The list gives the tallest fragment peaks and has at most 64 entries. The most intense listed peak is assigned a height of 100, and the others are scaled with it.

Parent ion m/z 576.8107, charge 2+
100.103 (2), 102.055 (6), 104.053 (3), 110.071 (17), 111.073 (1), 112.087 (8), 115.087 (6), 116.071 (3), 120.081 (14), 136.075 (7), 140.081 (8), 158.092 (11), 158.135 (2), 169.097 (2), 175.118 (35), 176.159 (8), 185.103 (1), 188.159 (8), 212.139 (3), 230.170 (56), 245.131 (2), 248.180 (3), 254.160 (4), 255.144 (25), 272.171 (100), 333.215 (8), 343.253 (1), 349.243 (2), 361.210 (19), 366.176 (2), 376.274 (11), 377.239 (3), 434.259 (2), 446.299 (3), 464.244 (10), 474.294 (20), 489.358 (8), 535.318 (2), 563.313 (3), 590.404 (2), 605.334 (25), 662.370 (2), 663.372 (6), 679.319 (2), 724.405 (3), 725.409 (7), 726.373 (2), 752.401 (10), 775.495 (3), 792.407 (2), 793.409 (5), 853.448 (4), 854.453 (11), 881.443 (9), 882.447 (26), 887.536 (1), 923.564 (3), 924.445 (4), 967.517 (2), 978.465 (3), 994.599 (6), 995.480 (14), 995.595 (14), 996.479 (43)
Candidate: (+229.16)-MLMFEPR
Match confidence: 99%
Elemental formula: C49[13C]4H86N11[15N]O12S2; Calculated monoisotopic mass: 1151.6034 Da; Precursor mass error: +3.0 ppm; Intensity explained: 58%; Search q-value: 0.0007; From protein: trans-L-3-hydroxyproline dehydratase (NEMVEDRAFT_v1g230391, A7SKB9); Position in protein: 40-46
Annotated peaks:
m/z 272.171: y2
m/z 230.170: tag ion
m/z 175.118: y1
m/z 255.144: y2-NH3
m/z 605.334: b3
m/z 474.294: b2
m/z 361.210: b1
m/z 120.081: immonium F
m/z 158.092: y1-NH3
m/z 752.401: b4
m/z 881.443: b5
m/z 112.087: immonium R-NH3
m/z 333.215: a1
m/z 102.055: immonium E
m/z 254.160: y2-H2O
m/z 853.448: a5
m/z 724.405: a4
m/z 446.299: a2
m/z 104.053: immonium M
m/z 792.407: y6
m/z 245.131: int. LM
m/z 679.319: y5

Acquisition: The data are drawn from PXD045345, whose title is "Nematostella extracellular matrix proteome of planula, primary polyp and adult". The sample originates from Nematostella vectensis. Sample details: material: decellularized mesoglea (extracellular matrix). Protease for the digest: trypsin. Instrument of acquisition: Q Exactive.